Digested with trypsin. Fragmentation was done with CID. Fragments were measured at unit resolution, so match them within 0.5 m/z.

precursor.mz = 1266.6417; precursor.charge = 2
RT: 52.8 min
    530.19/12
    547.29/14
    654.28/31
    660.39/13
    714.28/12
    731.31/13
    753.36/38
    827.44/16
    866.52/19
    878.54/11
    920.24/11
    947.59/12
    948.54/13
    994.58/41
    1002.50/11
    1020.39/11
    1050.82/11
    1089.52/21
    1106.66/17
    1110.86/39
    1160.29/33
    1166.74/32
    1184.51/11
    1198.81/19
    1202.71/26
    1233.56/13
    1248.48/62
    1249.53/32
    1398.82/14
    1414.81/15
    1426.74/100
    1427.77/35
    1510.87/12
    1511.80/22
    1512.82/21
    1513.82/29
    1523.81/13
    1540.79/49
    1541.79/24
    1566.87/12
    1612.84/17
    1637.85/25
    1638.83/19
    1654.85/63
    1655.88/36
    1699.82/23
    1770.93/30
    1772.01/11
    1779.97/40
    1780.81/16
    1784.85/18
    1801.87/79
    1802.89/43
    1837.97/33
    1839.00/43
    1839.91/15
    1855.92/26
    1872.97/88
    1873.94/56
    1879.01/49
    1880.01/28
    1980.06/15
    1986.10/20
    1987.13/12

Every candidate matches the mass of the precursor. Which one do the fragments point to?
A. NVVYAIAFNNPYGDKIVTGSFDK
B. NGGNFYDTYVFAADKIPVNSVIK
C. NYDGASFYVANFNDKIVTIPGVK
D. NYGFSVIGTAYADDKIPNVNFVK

A. b and y ions matched to peaks: 23 for A, 2 for B, 1 for C and 0 for D.

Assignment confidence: very high
Assigned peaks: b5-NH3 530.19 | b5 547.29 | y6 654.28 | b6 660.39 | b7-NH3 or y13^2 714.28 | b7 731.31 | y7 753.36 | y8 866.52 | b8 878.54 | y9 994.58 | b10-NH3 1089.52 | b10 1106.66 | y20^2 1110.86 | y21^2 1160.29 | y11 1166.74 | y13 1426.74 | y13+i 1427.77 | y14-NH3 1523.81 | y14 1540.79 | y14+i 1541.79 | y15-NH3 1637.85 | y15-NH3+i 1638.83 | y15 1654.85 | y15+i 1655.88 | b16 1779.97 | b16+i 1780.81 | y16-NH3 1784.85 | y16 1801.87 | y16+i 1802.89 | y17-NH3 1855.92 | y17 1872.97 | y17+i 1873.94 | b17 1879.01 | b17+i 1880.01 | b18 1980.06 | y18 1986.10 | y18+i 1987.13